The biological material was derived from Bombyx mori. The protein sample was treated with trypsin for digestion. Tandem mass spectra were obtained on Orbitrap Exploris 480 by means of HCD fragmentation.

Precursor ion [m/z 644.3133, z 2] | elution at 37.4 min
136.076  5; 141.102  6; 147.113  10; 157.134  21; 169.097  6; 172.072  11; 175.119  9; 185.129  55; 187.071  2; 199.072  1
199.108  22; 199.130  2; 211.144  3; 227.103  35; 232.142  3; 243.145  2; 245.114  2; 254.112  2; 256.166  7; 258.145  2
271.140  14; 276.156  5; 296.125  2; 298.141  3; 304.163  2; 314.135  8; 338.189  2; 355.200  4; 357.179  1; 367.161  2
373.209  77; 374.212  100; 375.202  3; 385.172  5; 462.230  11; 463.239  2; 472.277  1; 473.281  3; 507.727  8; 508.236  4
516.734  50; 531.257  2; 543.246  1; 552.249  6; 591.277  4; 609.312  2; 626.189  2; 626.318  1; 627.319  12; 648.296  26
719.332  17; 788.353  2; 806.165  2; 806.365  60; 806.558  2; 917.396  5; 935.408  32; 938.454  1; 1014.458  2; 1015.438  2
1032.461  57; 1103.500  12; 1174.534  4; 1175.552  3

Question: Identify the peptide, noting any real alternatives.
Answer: LAAPESAGESAER
Certainty: almost certain

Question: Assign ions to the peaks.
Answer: {"141.10": "AP-CO internal", "157.13": "a2", "169.10": "AP internal", "175.12": "y1", "185.13": "b2", "187.07": "GE internal", "199.11": "PE-CO internal", "227.10": "PE internal", "256.17": "b3", "296.13": "PES-H2O internal", "298.14": "APE internal", "304.16": "y2", "314.14": "PES internal", "375.20": "y3", "385.17": "APES internal", "462.23": "y4", "507.73": "y10-H2O²⁺", "516.73": "y10²⁺", "543.25": "y11-H2O²⁺", "552.25": "y11²⁺", "591.28": "y5", "648.30": "y6", "719.33": "y7", "788.35": "y8-H2O", "806.37": "y8", "917.40": "y9-H2O", "935.41": "y9", "1014.46": "y10-H2O", "1015.44": "y10-NH3", "1032.46": "y10", "1103.50": "y11", "1174.53": "y12"}

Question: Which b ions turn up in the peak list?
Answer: b2 and b3.